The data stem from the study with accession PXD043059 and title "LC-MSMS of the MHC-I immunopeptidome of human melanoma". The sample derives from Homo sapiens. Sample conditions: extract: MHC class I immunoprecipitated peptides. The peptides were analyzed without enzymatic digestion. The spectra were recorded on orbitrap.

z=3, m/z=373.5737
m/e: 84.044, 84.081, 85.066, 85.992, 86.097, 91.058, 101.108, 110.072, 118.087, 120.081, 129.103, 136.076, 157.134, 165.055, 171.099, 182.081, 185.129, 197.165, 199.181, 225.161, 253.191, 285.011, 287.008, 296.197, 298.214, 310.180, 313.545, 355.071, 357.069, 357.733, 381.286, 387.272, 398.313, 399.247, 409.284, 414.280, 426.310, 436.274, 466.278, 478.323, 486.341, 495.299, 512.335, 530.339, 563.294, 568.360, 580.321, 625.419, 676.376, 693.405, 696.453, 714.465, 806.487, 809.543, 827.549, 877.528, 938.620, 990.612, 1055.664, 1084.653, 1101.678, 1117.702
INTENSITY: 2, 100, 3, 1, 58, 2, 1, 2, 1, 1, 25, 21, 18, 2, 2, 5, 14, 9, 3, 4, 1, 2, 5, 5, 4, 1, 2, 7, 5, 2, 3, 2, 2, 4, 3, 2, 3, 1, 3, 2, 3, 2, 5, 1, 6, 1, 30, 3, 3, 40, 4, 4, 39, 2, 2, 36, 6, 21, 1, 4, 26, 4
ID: KLALINRKY
Estimated confidence: firm, 99%
Calculated monoisotopic mass: 1117.6972 Da
Cleavages seen: 8 of 8
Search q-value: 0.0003
Protein: Coatomer subunit alpha (COPA, P53621)
Peak assignments: Imm-K-NH3 = 84.081 | Imm-L/I = 86.097 | a1 = 101.108 | Imm-Y = 136.076 | int(LA-CO) = 157.134 | y1 = 182.081 | int(LA) = 185.129 | b2-NH3 = 225.161 | b3-NH3 = 296.197 | int(LAL) = 298.214 | y2 = 310.180 | a4 = 398.313 | int(NRK) = 399.247 | b4-NH3 = 409.284 | b4 = 426.310 | y3 = 466.278 | int(INRK) = 512.335 | y4-NH3 = 563.294 | y4 = 580.321 | y5-NH3 = 676.376 | y5 = 693.405 | y6 = 806.487 | b7 = 809.543 | y7 = 877.528 | y8 = 990.612